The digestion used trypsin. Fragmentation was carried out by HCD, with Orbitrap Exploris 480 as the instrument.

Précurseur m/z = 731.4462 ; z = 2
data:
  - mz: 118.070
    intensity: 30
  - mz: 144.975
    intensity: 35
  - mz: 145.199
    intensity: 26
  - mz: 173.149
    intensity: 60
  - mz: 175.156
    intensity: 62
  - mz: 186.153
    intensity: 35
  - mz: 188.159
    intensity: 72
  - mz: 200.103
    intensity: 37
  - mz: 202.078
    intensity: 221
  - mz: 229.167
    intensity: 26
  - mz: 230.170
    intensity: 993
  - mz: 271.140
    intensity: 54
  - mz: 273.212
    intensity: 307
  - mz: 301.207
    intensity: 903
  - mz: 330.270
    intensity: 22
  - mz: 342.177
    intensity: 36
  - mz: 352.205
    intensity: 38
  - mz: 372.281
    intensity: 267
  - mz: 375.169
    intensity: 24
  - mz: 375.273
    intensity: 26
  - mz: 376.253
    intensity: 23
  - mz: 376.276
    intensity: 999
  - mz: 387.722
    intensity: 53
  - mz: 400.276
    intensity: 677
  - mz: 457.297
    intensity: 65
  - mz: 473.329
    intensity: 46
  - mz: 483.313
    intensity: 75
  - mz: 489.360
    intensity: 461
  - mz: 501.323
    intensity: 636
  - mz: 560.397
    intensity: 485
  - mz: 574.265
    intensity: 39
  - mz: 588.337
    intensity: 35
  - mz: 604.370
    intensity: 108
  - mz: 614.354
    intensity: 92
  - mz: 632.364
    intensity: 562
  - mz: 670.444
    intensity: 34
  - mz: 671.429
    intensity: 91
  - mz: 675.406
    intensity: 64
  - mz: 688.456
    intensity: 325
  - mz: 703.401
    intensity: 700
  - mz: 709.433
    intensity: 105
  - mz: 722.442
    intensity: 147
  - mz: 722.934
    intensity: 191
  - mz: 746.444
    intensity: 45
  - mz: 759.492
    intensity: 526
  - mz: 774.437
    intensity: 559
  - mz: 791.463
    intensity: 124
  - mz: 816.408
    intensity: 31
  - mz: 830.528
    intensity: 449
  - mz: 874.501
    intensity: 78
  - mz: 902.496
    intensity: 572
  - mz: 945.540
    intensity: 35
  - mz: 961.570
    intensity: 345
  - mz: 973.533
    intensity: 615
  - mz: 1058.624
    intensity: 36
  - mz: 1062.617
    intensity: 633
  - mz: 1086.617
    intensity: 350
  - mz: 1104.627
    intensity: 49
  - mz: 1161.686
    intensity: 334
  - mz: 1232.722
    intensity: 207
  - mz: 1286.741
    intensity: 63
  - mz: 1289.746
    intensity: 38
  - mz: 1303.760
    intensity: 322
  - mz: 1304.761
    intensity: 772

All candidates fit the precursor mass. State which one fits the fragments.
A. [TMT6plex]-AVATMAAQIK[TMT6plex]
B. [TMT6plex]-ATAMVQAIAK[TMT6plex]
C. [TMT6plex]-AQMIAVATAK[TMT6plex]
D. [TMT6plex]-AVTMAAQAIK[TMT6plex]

[TMT6plex]-AVTMAAQAIK[TMT6plex], listed as D. Series b and y, matched ions: 12 for A, 8 for B, 4 for C and 18 for D.

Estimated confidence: 99%
Fragment annotation: [(376.276, "y1"), (489.360, "y2"), (560.397, "y3"), (688.456, "y4"), (759.492, "y5"), (830.528, "y6"), (961.570, "y7"), (1062.617, "y8"), (1161.686, "y9"), (301.207, "b1"), (400.276, "b2"), (501.323, "b3"), (632.364, "b4"), (703.401, "b5"), (774.437, "b6"), (902.496, "b7"), (973.533, "b8"), (1086.617, "b9"), (670.444, "y4-H2O"), (671.429, "y4-NH3"), (483.313, "b3-H2O"), (614.354, "b4-H2O"), (273.212, "a1"), (372.281, "a2"), (473.329, "a3"), (604.370, "a4"), (675.406, "a5"), (746.444, "a6"), (874.501, "a7"), (945.540, "a8"), (1058.624, "a9"), (722.442, "precursor-H2O 2+"), (722.934, "precursor-NH3 2+"), (200.103, "internal-AQ"), (271.140, "internal-AAQ"), (342.177, "internal-AAQA"), (375.169, "internal-TMAA"), (230.170, "cleaved tag")]